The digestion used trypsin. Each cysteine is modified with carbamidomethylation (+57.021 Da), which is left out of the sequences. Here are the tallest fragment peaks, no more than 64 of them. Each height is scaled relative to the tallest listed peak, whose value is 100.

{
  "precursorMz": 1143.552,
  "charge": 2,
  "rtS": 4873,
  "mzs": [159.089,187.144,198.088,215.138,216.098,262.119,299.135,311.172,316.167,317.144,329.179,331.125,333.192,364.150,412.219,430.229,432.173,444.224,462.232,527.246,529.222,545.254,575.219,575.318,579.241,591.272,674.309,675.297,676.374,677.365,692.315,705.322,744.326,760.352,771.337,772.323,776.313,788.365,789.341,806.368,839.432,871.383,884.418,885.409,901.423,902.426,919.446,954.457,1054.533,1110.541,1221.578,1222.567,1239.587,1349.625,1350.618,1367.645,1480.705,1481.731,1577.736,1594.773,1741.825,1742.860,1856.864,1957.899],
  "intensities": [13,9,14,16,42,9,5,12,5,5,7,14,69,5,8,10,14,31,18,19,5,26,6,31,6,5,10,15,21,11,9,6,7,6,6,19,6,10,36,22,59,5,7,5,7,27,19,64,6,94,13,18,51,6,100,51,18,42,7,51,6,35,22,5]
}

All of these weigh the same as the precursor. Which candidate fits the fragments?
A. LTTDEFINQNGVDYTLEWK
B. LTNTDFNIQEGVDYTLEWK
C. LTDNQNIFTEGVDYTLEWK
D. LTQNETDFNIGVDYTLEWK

Option B. The number of matched b and y ions is 8 for A, 20 for B, 9 for C and 8 for D.

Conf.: 0.99
Fragment assignments: 1350.618 = y11-NH3; 1110.541 = y9; 333.192 = y2; 954.457 = y7; 839.432 = y6; 1239.587 = y10; 1367.645 = y11; 1594.773 = y13; 216.098 = internal-TN; 789.341 = b7-NH3; 444.224 = y3-H2O; 575.318 = y4; 902.426 = b8-NH3; 545.254 = b5; 1856.864 = y15; 806.368 = b7; 676.374 = y5; 527.246 = b5-H2O; 919.446 = b8; 462.232 = y3; 1222.567 = y10-NH3; 215.138 = b2; 675.297 = b6-NH3; 331.125 = internal-NTD; 432.173 = internal-TNTD; 198.088 = internal-TN-H2O; 159.089 = Imm-W; 1221.578 = y10-H2O; 311.172 = b3-H2O; 788.365 = b7-H2O; 674.309 = b6-H2O; 430.229 = b4; 187.144 = a2; 692.315 = b6; 262.119 = internal-FN; 412.219 = b4-H2O; 1577.736 = y13-NH3; 329.179 = b3; 1741.825 = y14; 1349.625 = y11-H2O; 299.135 = internal-TNT-H2O; 317.144 = internal-TNT; 1957.899 = y16; 364.150 = internal-TDF; 316.167 = y2-NH3